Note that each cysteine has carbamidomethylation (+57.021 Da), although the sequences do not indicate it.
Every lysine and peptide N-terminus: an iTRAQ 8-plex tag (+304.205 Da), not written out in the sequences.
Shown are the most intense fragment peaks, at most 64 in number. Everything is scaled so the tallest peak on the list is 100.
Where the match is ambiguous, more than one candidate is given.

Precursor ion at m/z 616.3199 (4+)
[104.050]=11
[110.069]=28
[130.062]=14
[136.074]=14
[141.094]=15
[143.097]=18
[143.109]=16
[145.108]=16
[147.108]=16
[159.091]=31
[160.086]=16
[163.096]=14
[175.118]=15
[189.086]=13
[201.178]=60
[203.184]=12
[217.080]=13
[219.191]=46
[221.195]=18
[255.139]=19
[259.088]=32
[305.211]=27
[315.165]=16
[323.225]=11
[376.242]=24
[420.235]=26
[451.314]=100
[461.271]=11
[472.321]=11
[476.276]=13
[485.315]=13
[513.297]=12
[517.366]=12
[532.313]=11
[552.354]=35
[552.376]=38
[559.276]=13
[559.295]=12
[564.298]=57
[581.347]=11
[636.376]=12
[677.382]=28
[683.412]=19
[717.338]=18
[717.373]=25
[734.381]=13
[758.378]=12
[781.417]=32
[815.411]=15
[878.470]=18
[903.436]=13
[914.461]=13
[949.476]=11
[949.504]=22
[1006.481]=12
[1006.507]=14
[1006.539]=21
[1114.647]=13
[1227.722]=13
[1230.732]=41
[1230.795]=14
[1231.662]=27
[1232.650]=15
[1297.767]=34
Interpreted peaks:
- M immonium, 104.050
- whole tag, 305.211
- internal-NSI, 315.165
- b1+, 420.235
- y1+, 451.314
- y2+, 552.376
- b3+, 564.298
- b4+, 677.382
- y3+, 683.412
- b7+, 949.476
- b8+, 1006.507
Call: DSGIGSQGITNSINMMTK [90%]
PTMs: only the fixed ones; Chemical formula: C88[13C]14H176N28[15N]2O35S2; Error: -10.6 ppm; Explained intensity: 26%; Neutral mass: 2461.250 Da; Residues whose order the peaks leave open: S2-G3, G5-Q7, I9-M15

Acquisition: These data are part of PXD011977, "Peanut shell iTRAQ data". Sample organism: Arachis hypogaea. Experimental condition: run type: fraction series; material: shell; extract: high-pH reversed-phase peptide fraction; itraq channels: mixed treatment conditions. Protein digestion was performed with trypsin. MS used: TripleTOF 5600.